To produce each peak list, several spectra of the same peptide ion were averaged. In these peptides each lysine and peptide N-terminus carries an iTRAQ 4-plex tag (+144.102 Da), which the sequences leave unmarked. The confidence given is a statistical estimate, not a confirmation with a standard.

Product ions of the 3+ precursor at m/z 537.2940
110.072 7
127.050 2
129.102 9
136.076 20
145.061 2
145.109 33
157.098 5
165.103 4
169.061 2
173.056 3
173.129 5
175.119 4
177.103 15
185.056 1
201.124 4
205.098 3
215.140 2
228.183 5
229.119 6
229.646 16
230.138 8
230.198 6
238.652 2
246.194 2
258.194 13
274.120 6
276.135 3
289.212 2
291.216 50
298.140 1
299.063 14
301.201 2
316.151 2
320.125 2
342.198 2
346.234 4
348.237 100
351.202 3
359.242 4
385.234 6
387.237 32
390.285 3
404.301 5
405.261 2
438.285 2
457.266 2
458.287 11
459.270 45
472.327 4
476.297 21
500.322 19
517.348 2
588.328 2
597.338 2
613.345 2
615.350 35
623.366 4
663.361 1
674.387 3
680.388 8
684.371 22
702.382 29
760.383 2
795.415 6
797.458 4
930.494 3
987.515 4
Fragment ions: 291.216 y1, 348.237 y2, 476.297 y3, 238.652 y3 2+, 623.366 y4, 680.388 y5, 795.415 y6, 258.194 b1, 387.237 b2, 500.322 b3, 615.350 b4, 702.382 b5, 930.494 b7, 987.515 b8, 458.287 y3-H2O, 459.270 y3-NH3, 230.138 y3-NH3 2+, 663.361 y5-NH3, 597.338 b4-H2O, 684.371 b5-H2O, 797.458 b6-H2O, 230.198 a1, 359.242 a2, 472.327 a3, 674.387 a5, 145.061 int(DG-CO), 173.056 int(DG), 173.129 int(SI-CO), 177.103 int(GF-CO), 201.124 int(SI), 205.098 int(GF), 229.119 int(ID), 276.135 int(FQ), 298.140 int(IDS-H2O), 316.151 int(IDS), 320.125 int(DGF), 145.109 tag ion
Rank 1: IEIDSIDGFQGK, confident, 99%
Chemical formula: C66[13C]6H116N16[15N]2O23
Monoisotopic mass: 1608.8603 Da
Backbone bonds with an ion: 11 of 11

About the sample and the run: The sample comes from Plasmodium falciparum. Which fragmentation method? HCD.